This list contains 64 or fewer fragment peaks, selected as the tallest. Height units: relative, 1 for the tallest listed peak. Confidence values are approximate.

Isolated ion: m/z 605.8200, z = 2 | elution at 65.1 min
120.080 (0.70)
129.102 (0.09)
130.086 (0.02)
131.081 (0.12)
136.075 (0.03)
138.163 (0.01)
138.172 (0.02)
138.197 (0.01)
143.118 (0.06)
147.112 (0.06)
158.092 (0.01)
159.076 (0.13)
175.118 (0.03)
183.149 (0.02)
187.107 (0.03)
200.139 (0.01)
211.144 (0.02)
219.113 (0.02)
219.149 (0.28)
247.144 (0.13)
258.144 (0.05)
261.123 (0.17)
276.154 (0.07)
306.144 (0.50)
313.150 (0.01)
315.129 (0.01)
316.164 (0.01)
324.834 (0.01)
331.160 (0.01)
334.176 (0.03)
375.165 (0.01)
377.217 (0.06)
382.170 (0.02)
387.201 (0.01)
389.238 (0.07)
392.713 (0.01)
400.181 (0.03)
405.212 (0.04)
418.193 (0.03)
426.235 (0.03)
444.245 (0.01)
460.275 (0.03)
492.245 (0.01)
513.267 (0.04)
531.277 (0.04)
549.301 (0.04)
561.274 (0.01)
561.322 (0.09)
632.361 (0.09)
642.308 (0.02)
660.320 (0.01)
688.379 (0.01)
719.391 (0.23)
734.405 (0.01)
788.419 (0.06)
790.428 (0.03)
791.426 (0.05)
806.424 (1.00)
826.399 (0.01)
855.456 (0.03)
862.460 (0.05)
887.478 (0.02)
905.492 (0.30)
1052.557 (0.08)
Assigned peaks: 806.424 is y8+, 120.080 is imm(F), 306.144 is b3+, 905.492 is y9+, 219.149 is int. FV-CO, 719.391 is y7+, 159.076 is b2+, 247.144 is int. FV, 131.081 is a2+, 129.102 is y1-H2O+, 632.361 is y6+, 561.322 is y5+, 1052.557 is y10+, 389.238 is y3+, 276.154 is y2+, 788.419 is y8-H2O+, 147.112 is y1+, 377.217 is a4+, 258.144 is y2-H2O+, 405.212 is b4+, 460.275 is y4+, 187.107 is int. VS, 334.176 is int. FVS, 130.086 is y1-NH3+, 887.478 is y9-H2O+, 219.113 is int. AF, 444.245 is y9-H2O++, 316.164 is int. FVS-H2O, 331.160 is int. SATA, 492.245 is b5+, 387.201 is b4-H2O+
Possible peptides:
* SAFVSSATALEK (99%)
Modified residues: none
Theoretical neutral mass: 1209.6241 Da
Matched intensity: 83%
Precursor neutral mass: 1209.625 Da

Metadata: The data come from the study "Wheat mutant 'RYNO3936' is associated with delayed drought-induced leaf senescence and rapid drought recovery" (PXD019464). The sample originates from Triticum aestivum. Proteins were cut into peptides with trypsin. These spectra were measured on Orbitrap Fusion.